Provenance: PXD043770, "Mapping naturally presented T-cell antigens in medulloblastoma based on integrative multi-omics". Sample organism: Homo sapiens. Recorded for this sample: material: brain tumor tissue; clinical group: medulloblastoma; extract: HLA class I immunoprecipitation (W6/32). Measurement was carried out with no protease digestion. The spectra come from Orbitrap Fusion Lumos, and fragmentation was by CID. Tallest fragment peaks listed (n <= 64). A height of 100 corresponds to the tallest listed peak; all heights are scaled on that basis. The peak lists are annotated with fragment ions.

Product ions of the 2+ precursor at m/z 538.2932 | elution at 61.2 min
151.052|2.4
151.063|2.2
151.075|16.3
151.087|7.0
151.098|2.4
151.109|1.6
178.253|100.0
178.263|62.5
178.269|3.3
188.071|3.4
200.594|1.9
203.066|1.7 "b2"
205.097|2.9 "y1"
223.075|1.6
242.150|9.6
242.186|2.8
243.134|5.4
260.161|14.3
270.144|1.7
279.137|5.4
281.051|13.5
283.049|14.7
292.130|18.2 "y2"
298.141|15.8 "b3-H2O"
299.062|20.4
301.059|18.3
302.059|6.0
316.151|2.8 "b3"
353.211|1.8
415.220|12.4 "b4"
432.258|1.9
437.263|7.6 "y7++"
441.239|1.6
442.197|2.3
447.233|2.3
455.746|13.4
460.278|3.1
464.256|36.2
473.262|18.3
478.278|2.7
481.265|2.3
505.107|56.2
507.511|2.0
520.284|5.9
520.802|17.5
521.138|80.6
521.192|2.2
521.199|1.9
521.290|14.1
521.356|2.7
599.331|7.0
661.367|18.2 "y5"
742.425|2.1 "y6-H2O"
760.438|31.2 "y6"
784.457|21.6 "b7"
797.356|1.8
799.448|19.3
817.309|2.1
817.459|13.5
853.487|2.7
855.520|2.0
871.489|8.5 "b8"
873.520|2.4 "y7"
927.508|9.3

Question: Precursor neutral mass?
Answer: Applying (m/z − 1.00728) × 2 yields 1074.572 Da.

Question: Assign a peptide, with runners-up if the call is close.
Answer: DSIVKIQSW
P(correct): 0.99
Could also be: none

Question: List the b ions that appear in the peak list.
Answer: b2, b3, b4, b7 and b8.

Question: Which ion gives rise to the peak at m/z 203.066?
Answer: The annotation at m/z 203.066 is b2, which stands for the first 2 residues (DS), charge 1+.

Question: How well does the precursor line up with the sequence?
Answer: Referenced to the computed m/z of 538.2928, the error is +0.8 ppm.

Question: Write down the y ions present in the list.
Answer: y1, y2, y5, y6 and y7.